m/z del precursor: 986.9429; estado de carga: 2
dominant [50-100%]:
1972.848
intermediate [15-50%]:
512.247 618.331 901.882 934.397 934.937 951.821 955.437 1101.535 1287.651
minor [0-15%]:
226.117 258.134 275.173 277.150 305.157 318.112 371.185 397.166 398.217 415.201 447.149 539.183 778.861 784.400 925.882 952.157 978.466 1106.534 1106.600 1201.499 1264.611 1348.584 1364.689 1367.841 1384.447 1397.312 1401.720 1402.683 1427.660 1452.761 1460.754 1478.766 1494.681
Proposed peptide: VAMDEYYSELM[+15.9949]LGGHNK
Confidence: strong, 90%
PTMs: oxidation on M11 | Formula: C85H129N21O29S2 | Theoretical neutral mass: 1971.8706 Da | Mass error: +0.3 ppm | Matched intensity: 19% | Precursor neutral mass: 1971.871 Da | Residues whose order the peaks leave open: V1-A2, M3-D4, S8-L10, M11-G14, H15-K17
Peak identities:
398.217  y3
778.861  y13^2+
901.882  y15^2+
1101.535  y10
1201.499  b10
1264.611  y11
1427.660  y12

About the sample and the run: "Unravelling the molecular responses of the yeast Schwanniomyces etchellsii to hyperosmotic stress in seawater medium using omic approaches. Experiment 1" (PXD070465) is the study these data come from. The sample: organism: Schwanniomyces etchellsii; strain: CECT 11406; material: yeast cells. enzyme=trypsin. Spectra were acquired on TripleTOF 6600+.